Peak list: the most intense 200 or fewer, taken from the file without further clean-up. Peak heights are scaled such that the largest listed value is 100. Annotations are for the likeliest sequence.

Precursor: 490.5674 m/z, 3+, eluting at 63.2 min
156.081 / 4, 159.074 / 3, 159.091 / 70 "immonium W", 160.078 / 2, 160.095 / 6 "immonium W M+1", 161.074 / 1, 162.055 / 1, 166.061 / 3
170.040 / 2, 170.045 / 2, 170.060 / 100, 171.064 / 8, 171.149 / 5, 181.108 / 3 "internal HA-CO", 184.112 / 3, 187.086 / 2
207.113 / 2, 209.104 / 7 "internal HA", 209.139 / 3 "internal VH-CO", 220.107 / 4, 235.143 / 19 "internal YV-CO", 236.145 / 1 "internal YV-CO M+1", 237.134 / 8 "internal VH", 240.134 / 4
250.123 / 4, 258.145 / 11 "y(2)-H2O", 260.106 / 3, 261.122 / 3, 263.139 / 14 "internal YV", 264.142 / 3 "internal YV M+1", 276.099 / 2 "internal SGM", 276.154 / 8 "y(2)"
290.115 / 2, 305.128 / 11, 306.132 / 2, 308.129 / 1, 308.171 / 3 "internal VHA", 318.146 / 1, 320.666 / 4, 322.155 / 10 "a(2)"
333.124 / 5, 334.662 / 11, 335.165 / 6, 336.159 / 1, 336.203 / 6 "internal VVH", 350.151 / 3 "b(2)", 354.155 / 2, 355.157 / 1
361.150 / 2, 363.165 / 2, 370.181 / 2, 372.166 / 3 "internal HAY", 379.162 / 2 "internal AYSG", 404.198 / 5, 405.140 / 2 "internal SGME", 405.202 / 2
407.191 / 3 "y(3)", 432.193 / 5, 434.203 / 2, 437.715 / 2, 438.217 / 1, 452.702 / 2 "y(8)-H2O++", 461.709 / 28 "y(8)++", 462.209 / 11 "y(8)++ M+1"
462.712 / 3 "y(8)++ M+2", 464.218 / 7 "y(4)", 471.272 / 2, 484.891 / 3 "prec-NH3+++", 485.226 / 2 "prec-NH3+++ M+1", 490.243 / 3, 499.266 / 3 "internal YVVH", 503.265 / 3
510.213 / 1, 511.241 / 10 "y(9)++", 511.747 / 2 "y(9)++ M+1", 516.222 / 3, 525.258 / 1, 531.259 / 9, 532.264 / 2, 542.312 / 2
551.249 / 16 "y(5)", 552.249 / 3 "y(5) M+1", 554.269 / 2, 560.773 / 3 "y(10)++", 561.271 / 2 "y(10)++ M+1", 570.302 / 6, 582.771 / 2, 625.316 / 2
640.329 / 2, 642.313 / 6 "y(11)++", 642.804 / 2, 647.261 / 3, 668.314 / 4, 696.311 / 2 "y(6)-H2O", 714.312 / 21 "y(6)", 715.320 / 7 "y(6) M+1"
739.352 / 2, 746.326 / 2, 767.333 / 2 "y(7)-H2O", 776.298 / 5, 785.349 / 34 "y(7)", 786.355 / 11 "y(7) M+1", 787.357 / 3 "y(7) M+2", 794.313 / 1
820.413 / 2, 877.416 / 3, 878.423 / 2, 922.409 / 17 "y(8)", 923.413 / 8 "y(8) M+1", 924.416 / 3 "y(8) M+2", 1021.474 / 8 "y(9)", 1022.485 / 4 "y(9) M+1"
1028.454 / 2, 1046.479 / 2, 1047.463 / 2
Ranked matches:
- WYVVHAYSGMEK: very strong, 99%
PTMs: none
Calculated mass: 1468.6809 Da
Share of listed intensity explained: 58%
Protein: Transcription termination/antitermination protein NusG (nusG, Q1LI15)
Residues: 21-32
Neutral mass: 1468.680 Da
Order not fixed by the main ion series: E11-K12

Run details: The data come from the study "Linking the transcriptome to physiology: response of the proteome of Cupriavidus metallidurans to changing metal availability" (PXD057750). The specimen is from Cupriavidus metallidurans CH34. Recorded for this sample: medium: Tris-buffered mineral salt medium with sodium gluconate. Proteolytic enzyme: trypsin. The instrument in this experiment was Orbitrap Exploris 480; ions were fragmented by HCD.